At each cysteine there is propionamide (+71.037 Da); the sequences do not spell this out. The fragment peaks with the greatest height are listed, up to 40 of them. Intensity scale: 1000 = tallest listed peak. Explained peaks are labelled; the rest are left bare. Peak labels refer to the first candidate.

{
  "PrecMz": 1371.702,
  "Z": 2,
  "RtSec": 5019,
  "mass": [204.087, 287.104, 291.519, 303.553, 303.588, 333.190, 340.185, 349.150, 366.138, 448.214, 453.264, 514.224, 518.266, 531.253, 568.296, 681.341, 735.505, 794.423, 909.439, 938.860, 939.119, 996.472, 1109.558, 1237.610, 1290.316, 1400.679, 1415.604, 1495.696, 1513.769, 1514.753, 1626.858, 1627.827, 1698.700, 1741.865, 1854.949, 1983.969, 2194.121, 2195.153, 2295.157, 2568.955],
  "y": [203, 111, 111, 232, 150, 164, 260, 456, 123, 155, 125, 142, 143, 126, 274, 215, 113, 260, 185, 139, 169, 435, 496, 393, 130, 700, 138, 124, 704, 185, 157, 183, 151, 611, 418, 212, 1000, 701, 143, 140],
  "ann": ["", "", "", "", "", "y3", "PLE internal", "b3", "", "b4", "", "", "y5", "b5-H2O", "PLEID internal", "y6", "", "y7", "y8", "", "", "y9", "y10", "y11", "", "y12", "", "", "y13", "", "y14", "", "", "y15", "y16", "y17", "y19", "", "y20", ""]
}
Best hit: YGQVTPLEIDILYQLSDLYNATGR (secure, 99%)
Formula: C124H192N30O40
Matched intensity: 69%
Backbone bonds with an ion: 17 of 23
Protein match: Solute carrier family 25 member 12 (SLC25A12, A0AAA9SCC8)
Residues: 276-299
Precursor neutral mass: 2741.389 Da

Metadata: Organism(s): Bos taurus. Sample conditions: strain: German Holstein; material: kidney cortex and medulla; medium: total mixed ration, 15% crude protein. Enzyme: trypsin. What were the spectra measured on? Q Exactive HF.